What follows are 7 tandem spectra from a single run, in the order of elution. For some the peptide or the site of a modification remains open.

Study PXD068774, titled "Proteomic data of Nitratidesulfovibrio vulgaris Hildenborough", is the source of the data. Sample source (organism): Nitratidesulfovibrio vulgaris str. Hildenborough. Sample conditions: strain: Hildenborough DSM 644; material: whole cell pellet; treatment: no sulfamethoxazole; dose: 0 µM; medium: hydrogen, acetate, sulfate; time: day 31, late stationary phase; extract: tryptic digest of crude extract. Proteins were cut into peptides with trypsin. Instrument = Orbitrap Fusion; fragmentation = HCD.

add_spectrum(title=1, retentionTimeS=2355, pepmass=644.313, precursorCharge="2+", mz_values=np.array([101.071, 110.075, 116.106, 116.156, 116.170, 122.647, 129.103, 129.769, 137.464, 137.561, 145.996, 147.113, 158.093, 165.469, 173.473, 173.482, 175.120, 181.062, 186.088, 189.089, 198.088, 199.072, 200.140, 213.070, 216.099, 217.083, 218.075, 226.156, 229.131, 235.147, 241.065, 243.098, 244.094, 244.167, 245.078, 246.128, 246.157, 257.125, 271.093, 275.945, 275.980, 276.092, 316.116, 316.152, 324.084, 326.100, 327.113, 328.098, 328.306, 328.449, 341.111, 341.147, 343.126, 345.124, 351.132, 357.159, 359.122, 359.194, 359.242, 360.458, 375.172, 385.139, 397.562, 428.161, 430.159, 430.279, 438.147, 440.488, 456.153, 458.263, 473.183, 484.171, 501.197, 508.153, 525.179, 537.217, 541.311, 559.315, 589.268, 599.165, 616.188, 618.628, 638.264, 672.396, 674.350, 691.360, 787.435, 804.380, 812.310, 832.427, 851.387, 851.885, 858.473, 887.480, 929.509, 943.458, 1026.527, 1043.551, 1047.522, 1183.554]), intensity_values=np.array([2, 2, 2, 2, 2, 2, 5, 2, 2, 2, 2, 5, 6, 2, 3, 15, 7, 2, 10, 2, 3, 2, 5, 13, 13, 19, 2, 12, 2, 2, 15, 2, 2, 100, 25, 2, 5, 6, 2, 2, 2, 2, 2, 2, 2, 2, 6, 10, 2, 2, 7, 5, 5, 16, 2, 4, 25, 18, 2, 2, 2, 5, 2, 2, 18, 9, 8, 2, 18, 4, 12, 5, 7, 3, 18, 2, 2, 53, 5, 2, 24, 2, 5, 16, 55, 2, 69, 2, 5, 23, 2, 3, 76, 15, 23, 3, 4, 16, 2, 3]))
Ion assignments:
ion	m/z
y1 +R	175.120
y2 +A	246.157
y3 +I	359.242
y4 +A	430.279
y6 +DE	674.350
y7 +I	787.435
y8 +A	858.473
y9 +A	929.509
y10 +N	1043.551
b2 +DE	245.078
b3 +N	359.122
b4 +A	430.159
b5 +A	501.197
y1-NH3	158.093
y2-NH3	229.131
y5-H2O	541.311
y10-NH3	1026.527
b3-H2O	341.111
b5-NH3	484.171
a2	217.083
NA internal	186.088
EN-CO internal	216.099
EN internal	244.094
NAA internal	257.125
DEA internal	316.116
Hits:
#1 DENAAIDEAIAR 0.99

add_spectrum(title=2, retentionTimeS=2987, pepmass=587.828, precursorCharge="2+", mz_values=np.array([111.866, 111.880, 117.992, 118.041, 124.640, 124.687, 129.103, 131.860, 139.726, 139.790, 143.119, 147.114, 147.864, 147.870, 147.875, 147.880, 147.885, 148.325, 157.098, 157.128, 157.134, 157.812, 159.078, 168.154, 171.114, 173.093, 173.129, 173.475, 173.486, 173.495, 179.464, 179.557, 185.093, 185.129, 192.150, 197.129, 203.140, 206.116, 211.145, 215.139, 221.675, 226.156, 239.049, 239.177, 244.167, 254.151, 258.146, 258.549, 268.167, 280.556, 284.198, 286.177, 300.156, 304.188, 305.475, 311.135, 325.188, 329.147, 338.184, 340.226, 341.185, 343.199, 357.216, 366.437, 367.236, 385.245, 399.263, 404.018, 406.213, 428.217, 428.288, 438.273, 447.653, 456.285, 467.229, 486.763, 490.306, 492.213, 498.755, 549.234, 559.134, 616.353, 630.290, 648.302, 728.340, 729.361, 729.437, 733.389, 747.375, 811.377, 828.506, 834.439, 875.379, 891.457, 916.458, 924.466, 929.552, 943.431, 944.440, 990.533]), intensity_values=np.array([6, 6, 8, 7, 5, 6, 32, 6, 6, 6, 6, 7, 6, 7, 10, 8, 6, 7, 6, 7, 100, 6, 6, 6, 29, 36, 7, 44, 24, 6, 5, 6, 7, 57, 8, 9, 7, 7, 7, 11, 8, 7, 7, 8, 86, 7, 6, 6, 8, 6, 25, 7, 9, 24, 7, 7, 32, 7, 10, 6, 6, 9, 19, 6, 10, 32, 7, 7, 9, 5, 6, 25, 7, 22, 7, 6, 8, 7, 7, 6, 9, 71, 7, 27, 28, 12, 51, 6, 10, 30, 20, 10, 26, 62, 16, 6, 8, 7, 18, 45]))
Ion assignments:
ion	m/z
y1 +K	147.114
y3 +MQ	406.213
y5 +PI	616.353
y6 +L	729.437
y7 +V	828.506
y8 +T	929.552
y1-H2O	129.103
y2-NH3	258.146
b4-H2O	329.147
b5-H2O	428.217
Hits:
#1 GSTTVLPIMQK 0.90
Probably co-isolated: AIVGTDQFVPK (2+), giving b2 185.129, y2 244.167, b3 284.198, y4 490.306, y6 733.389, y7 834.439, y8 891.457, y9 990.533

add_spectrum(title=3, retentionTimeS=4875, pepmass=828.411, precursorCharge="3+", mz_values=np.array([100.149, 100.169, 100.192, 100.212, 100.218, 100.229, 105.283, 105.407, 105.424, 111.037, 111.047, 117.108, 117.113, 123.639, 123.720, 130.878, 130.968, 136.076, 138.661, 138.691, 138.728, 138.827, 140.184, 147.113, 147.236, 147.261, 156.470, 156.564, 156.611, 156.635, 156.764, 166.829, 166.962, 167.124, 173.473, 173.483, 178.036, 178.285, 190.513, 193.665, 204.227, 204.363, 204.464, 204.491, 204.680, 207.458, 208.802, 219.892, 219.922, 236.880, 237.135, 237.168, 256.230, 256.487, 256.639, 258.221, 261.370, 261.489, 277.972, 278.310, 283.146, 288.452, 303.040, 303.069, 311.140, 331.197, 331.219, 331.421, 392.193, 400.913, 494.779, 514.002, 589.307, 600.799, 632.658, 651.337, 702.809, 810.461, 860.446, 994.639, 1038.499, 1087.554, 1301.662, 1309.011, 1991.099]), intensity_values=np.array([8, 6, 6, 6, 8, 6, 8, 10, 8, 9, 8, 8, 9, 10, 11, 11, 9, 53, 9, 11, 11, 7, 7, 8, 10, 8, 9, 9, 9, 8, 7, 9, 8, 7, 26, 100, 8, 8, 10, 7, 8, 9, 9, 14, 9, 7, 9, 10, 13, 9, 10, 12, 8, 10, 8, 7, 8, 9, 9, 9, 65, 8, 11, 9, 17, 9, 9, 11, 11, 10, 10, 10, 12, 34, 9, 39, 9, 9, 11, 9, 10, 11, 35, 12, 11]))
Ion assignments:
ion	m/z
y1 +K	147.113
y11	1301.662
y11^2+	651.337
b2 +YF	311.140
a2	283.146
Imm-Y	136.076
Hits:
#1 YFSQVDTELVPTQKEDEVDLK 0.60
#2 anything else 0.40

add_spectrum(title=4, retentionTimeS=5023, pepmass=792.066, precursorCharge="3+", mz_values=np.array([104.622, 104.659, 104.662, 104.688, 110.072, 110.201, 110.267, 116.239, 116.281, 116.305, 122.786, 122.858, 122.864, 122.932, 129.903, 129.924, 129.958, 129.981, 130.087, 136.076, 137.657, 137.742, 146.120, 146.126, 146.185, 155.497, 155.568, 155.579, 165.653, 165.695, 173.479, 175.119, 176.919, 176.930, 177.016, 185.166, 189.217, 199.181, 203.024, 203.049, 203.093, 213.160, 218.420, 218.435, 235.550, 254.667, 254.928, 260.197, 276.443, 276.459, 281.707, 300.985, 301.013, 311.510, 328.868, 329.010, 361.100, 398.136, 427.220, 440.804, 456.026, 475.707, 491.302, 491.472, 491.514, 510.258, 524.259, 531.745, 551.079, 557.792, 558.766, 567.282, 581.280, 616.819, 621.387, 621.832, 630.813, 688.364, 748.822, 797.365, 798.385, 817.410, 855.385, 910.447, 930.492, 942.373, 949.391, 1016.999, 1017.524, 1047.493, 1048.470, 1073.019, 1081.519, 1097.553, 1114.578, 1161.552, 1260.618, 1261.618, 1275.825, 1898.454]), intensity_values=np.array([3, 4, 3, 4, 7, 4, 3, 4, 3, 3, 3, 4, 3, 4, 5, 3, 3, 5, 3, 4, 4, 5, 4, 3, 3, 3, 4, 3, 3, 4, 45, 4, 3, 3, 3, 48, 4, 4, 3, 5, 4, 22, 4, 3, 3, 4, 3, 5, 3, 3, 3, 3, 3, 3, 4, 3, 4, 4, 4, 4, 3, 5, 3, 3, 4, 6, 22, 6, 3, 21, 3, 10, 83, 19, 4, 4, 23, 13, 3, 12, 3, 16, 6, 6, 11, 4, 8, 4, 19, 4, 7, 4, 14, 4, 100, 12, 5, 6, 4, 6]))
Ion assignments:
ion	m/z
y2 +IK	260.197
y6	688.364
y7 +E	817.410
y8 +I	930.492
y9 +S	1017.524
y10 +P	1114.578
y10^2+	557.792
y18^2+	1016.999
y19^2+ +E	1081.519
b2 +VI	213.160
b7	797.365
b8 +I	910.447
b9^2+ +H	524.259
b10 +N	1161.552
b10^2+	581.280
b11 +V	1260.618
b11^2+	630.813
y1-NH3	130.087
y10-NH3	1097.553
a2	185.166
PSIE internal	427.220
Imm-H	110.072
b11 isotope	1261.618
Hits:
#1 VIEAC(cam)HSIHNVPSIEGNQEIK 0.99

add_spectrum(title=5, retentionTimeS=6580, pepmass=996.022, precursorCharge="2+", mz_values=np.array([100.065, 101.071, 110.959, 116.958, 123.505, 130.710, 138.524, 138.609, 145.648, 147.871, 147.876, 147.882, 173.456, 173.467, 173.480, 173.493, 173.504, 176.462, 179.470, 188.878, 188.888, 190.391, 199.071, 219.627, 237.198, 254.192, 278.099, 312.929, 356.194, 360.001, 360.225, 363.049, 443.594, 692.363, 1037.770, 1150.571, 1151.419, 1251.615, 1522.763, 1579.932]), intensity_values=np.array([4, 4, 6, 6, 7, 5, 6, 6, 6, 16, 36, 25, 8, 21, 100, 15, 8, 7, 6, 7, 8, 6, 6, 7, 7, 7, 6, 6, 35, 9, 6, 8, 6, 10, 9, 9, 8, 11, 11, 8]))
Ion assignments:
ion	m/z
y6	692.363
y10	1150.571
y11 +T	1251.615
y14 +GTL	1522.763
b3 +LNQ	356.194
Imm-Q	101.071
Hits:
#1 LNQIGTLTETLDTIEMAK 0.90

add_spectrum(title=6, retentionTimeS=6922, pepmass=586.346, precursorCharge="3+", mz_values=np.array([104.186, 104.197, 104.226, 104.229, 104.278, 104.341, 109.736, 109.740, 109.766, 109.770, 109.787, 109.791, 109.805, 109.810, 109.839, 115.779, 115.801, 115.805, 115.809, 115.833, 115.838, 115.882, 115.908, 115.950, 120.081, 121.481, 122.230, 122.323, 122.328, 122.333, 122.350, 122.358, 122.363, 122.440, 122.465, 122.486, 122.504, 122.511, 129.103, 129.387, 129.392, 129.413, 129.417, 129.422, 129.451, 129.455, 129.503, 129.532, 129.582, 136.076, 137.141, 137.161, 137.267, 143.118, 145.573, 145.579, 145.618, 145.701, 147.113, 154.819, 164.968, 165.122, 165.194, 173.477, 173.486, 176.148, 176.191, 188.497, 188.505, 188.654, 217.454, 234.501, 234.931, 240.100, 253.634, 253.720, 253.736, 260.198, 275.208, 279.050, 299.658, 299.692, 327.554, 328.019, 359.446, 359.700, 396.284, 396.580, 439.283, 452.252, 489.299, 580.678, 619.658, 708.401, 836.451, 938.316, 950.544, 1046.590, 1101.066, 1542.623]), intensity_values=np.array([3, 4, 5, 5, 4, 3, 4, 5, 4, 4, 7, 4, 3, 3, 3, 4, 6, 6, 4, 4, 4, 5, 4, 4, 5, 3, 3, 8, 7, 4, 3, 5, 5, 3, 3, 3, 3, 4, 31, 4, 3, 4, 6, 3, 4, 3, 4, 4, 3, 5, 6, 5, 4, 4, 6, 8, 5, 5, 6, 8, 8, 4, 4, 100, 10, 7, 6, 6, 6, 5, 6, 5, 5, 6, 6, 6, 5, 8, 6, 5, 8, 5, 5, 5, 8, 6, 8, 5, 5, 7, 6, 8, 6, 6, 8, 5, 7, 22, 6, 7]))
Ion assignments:
ion	m/z
y1 +K	147.113
y2 +L	260.198
y6	708.401
y8 +GA	836.451
y10 +PL	1046.590
y1-H2O	129.103
b2-H2O	240.100
b4-H2O	452.252
Imm-Y	136.076
Hits:
#1 QEIVIKPLGAYLGDLK 0.90

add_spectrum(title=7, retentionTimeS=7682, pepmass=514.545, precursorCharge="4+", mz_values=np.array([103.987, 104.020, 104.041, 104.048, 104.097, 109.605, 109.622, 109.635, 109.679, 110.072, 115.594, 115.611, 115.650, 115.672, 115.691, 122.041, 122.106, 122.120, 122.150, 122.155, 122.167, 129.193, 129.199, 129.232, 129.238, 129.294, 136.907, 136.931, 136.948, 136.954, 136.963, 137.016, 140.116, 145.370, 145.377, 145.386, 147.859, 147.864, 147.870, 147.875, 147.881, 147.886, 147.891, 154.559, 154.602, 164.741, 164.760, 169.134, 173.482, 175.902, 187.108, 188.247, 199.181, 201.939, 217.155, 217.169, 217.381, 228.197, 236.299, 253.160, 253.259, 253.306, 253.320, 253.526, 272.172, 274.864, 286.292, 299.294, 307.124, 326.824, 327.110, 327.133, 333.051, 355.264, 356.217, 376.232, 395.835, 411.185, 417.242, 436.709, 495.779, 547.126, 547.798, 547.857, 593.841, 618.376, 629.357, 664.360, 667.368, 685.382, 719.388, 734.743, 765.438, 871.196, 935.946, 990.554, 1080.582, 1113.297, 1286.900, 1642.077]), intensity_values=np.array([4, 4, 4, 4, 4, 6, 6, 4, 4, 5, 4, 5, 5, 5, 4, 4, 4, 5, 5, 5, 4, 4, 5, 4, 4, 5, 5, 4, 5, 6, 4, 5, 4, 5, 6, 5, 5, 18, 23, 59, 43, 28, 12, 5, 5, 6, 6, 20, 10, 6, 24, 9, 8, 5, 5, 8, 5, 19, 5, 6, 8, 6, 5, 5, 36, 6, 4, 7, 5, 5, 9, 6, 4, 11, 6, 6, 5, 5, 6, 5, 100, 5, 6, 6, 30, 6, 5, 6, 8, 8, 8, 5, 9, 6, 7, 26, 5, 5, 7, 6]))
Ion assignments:
ion	m/z
y2 +PR	272.172
y6	765.438
y8 +PQ	990.554
y8^2+	495.779
y10^2+ +PV	593.841
y11^2+ +A	629.357
b3 +LLE	356.217
b6 +VTE	685.382
b6-H2O	667.368
a2	199.181
PQHVKE internal	719.388
Imm-H	110.072
Hits:
#1 LLEVTEIAPVPQHVKEPR 0.90